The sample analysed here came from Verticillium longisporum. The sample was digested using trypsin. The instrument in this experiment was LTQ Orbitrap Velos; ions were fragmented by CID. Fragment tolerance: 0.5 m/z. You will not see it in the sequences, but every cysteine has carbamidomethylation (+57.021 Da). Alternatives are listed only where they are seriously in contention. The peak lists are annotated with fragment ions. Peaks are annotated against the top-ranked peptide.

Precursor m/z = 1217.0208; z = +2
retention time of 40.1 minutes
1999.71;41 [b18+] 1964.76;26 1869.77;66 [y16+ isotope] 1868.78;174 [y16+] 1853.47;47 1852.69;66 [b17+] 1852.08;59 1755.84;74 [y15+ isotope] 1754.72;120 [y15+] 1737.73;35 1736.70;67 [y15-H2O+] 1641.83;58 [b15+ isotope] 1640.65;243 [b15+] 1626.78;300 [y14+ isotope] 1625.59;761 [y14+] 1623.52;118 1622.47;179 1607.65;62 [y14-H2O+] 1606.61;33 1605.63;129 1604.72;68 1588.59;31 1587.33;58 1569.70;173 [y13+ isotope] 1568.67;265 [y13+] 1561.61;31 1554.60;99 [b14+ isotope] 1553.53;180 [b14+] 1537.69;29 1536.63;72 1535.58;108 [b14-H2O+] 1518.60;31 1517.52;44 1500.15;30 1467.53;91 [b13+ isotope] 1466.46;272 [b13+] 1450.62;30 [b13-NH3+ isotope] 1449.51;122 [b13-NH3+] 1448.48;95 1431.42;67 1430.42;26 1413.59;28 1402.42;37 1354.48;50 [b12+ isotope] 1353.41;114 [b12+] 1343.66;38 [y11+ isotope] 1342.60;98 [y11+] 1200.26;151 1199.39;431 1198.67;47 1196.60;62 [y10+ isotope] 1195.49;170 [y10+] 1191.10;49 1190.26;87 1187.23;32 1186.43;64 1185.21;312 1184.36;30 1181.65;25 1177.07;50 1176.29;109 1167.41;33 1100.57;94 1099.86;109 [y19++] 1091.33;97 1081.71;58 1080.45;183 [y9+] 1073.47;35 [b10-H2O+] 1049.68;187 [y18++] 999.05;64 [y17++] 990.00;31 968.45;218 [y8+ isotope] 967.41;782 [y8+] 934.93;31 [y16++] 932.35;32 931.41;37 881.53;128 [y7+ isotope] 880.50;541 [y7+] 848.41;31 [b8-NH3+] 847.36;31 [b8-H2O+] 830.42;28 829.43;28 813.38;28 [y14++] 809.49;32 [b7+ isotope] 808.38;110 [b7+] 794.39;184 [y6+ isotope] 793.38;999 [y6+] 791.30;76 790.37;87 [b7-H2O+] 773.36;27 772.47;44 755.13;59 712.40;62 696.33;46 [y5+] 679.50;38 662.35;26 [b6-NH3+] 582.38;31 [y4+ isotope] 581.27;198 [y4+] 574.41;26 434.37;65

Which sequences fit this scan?
1. SFTTQNEGPEM[Oxidation]DISSPDFVCR, very high

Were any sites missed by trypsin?
Missed sites: 0.

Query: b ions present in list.
b7, b12, b13, b14, b15, b17 and b18.

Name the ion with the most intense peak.
m/z 793.38 corresponds to y6+, i.e. the last 6 residues (PDFVCR), charge 1+.